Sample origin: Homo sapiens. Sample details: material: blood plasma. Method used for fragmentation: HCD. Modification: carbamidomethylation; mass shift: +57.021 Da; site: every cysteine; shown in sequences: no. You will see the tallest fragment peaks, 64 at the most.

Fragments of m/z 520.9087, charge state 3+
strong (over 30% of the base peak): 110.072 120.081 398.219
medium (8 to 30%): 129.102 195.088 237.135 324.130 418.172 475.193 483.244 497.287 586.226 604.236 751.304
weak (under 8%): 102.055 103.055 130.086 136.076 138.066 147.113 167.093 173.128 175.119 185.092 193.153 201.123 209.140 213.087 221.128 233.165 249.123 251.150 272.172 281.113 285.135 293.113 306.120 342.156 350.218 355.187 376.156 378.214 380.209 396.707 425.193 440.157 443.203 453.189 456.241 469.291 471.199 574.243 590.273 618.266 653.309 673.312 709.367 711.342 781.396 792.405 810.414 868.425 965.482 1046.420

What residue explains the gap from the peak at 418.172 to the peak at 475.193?
A gap of 57.021 fits glycine (G), residue mass 57.021.

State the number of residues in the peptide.
Peptide length = 13 residues.

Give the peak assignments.
281.113 → y2
418.172 → y3
475.193 → y4
604.236 → y5
751.304 → y6
376.156 → y6(2+)
398.219 → b3
497.287 → b4
709.367 → b6
355.187 → b6(2+)
810.414 → b7
586.226 → y5-18
1046.420 → y9-18
380.209 → b3-18
792.405 → b7-18
396.707 → b7-18(2+)
233.165 → a2
469.291 → a4
167.093 → internal GH-28
185.092 → internal PD-28
195.088 → internal GH
209.140 → internal HV-28
213.087 → internal PD
221.128 → internal TF-28
237.135 → internal HV
249.123 → internal TF
251.150 → internal LH
285.135 → internal HF
306.120 → internal EGH-18
324.130 → internal EGH
342.156 → internal GHF
350.218 → internal LHV
471.199 → internal FEGH
102.055 → imm(E)
110.072 → imm(H)
120.081 → imm(F)

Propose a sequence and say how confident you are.
1. FLHVPDTFEGHFD - 0.99